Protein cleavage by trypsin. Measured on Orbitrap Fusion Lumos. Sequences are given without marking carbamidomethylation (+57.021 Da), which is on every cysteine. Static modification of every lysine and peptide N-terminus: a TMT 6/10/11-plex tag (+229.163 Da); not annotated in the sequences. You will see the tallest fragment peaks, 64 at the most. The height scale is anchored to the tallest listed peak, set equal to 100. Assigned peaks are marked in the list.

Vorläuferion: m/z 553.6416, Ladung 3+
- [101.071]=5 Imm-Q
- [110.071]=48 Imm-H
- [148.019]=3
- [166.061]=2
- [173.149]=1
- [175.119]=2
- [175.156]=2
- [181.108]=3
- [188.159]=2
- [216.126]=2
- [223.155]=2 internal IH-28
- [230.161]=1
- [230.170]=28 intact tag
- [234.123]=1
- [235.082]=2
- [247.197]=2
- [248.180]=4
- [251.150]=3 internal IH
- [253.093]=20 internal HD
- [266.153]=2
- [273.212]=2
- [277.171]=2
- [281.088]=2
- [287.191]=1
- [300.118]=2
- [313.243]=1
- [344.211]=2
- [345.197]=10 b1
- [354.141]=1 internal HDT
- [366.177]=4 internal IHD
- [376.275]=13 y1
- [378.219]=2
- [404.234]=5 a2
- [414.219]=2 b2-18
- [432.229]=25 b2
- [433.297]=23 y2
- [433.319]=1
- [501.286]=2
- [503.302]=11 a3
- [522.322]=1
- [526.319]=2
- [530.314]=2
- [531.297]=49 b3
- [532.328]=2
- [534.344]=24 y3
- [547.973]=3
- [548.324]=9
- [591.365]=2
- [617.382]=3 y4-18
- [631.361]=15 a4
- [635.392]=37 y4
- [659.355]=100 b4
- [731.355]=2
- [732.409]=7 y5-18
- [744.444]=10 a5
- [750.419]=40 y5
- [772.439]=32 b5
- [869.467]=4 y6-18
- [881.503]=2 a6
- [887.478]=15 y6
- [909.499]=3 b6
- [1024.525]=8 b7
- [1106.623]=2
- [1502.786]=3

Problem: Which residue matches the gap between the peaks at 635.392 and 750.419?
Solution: The step is 115.027; aspartate (D) has residue mass 115.027 and matches it.

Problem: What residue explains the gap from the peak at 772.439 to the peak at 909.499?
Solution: The match is histidine (H): gap 137.060, residue mass 137.059.

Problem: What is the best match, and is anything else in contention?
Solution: DSVQIHDTTGK
P(correct): 99%